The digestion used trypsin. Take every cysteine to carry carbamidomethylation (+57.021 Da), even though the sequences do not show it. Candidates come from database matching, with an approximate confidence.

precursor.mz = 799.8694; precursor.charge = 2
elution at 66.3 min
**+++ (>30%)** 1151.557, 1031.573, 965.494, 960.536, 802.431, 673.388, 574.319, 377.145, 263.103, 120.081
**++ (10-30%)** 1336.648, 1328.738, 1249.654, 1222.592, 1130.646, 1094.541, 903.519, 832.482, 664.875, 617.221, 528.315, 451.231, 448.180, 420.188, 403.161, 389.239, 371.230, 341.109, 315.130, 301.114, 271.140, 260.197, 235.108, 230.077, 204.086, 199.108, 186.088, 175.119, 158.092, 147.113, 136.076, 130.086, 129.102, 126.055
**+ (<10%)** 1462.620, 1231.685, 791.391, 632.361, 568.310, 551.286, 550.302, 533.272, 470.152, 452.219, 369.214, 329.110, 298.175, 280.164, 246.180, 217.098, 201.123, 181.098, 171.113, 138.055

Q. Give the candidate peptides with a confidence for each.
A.
1. FDNAGEYEVGQEIK (prob. 99%)

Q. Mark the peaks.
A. 147.113 (y_1), 260.197 (y_2), 389.239 (y_3), 574.319 (y_5), 673.388 (y_6), 802.431 (y_7), 965.494 (y_8), 1094.541 (y_9), 1151.557 (y_10), 1222.592 (y_11), 1336.648 (y_12), 263.103 (b_2), 377.145 (b_3), 448.180 (b_4), 129.102 (y_1-H2O), 130.086 (y_1-NH3), 371.230 (y_3-H2O), 617.221 (b_6-NH3), 235.108 (a_2), 420.188 (a_4), 158.092 (int NA-CO), 186.088 (int NA), 230.077 (int DN), 301.114 (int DNA), 315.130 (int GQE), 120.081 (imm. F), 136.076 (imm. Y)

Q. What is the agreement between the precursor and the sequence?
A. The calculated m/z is 799.8703, so the error is -1.1 ppm.

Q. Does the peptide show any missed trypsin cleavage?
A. No.

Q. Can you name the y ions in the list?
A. y1, y2, y3, y5, y6, y7, y8, y9, y10, y11 and y12.

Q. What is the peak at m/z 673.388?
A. The signal at m/z 673.388 is annotated y_6: the last 6 residues (VGQEIK), charge 1+.